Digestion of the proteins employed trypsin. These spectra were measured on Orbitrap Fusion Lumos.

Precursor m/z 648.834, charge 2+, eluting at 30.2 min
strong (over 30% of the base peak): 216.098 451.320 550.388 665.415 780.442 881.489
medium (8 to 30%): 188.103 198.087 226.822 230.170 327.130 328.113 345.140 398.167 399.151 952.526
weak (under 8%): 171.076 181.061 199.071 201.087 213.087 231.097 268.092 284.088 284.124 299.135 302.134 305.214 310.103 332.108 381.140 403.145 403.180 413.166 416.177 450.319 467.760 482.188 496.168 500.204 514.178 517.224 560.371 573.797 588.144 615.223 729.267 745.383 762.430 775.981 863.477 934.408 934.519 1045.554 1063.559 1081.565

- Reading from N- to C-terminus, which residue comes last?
  Lysine, i.e. K.

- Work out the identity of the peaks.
  188.103 -> a2; 198.087 -> b2-H2O; 199.071 -> b2-NH3; 201.087 -> int. EA; 213.087 -> int. TE-H2O; 216.098 -> b2; 231.097 -> int. TE; 284.124 -> int. TEA-H2O; 302.134 -> int. TEA; 305.214 -> whole tag; 327.130 -> b3-H2O; 328.113 -> b3-NH3; 332.108 -> int. TDD; 345.140 -> b3; 398.167 -> b4-H2O; 399.151 -> b4-NH3; 403.145 -> int. ATDD; 403.180 -> int. TEAT; 416.177 -> b4; 451.320 -> y1; 467.760 -> y6-H2O(2+); 517.224 -> b5; 550.388 -> y2; 615.223 -> b6-NH3; 665.415 -> y3; 729.267 -> b7-H2O; 762.430 -> y4-H2O; 780.442 -> y4; 863.477 -> y5-H2O; 881.489 -> y5; 934.519 -> y6-H2O; 952.526 -> y6; 1063.559 -> y7-H2O; 1081.565 -> y7

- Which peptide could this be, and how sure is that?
  #1 NTEATDDVK[+304.2071] (almost certain, 99%)

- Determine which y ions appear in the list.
  y1, y2, y3, y4, y5, y6 and y7.

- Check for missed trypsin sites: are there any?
  The peptide contains none.

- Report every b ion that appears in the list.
  b2, b3, b4 and b5.

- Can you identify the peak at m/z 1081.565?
  m/z 1081.565 is assigned as y7, that is, the last 7 residues (EATDDVK), charge 1+.